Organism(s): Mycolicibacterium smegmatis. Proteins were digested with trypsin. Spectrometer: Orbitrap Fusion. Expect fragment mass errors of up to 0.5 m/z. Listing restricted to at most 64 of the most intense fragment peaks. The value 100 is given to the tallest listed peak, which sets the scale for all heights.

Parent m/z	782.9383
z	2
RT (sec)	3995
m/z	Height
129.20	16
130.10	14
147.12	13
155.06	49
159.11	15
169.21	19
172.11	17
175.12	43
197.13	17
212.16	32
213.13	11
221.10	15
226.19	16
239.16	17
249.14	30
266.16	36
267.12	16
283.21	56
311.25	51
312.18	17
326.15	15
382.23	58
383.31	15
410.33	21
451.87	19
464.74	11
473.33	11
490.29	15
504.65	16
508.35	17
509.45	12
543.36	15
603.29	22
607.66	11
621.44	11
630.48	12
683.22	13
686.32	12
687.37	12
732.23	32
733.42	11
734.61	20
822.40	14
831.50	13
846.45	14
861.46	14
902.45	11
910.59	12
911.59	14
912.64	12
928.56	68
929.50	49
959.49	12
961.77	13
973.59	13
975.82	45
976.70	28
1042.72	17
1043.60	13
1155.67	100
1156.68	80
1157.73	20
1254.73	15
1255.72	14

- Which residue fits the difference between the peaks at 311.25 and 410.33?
  Subtraction gives 99.08, which matches the residue mass of valine (V) (99.07).

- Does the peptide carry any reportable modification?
  No, there is none to report.

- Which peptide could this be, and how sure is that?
  GPGVVPVLSESPGTIR
Confidence: firm

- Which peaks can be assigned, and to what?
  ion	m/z
b2	155.06
y1	175.12
b3	212.16
a4	283.21
b4	311.25
b5	410.33
y5	543.36
y6	630.48
y8	846.45
y9	959.49
y11	1155.67
y11 M+1	1156.68
y12	1254.73
y12 M+1	1255.72